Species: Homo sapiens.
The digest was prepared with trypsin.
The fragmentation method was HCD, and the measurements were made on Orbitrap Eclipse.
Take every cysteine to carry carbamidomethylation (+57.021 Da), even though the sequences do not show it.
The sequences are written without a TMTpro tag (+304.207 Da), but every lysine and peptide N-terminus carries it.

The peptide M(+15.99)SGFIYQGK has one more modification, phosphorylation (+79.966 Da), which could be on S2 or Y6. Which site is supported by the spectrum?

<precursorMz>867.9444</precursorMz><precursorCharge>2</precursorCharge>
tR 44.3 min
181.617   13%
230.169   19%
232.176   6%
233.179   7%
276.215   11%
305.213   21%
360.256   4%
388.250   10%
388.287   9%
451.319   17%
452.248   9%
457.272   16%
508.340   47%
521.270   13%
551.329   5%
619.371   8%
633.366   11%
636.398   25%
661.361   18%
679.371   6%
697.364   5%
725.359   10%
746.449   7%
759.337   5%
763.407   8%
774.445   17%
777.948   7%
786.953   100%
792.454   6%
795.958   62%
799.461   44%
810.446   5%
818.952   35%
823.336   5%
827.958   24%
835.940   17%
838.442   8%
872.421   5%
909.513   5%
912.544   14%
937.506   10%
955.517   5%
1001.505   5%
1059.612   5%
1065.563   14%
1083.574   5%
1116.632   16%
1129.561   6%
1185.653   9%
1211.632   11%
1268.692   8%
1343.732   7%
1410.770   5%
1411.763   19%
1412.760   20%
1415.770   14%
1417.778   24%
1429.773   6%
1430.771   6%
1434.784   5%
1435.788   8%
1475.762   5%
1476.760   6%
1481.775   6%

The answer is S2, corresponding to M(+15.99)S(+79.97)GFIYQGK. Placement on S2 fits y4 at 799.461, y5 at 912.544 and y7 at 1116.632; placement on Y6 does not.

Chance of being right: 99%
Fragment annotation:
mz,ion
305.213,tag ion
451.319,y1
452.248,b1
508.340,y2
521.270,b2-98
619.371,y3-17
636.398,y3
725.359,b4-98
759.337,b4-64
799.461,y4
818.952,precursor-98(2+)
823.336,b4
835.940,precursor-64(2+)
838.442,b5-98
872.421,b5-64
912.544,y5
1001.505,b6-98
1059.612,y6
1116.632,y7
1129.561,b7-98
1185.653,y8-98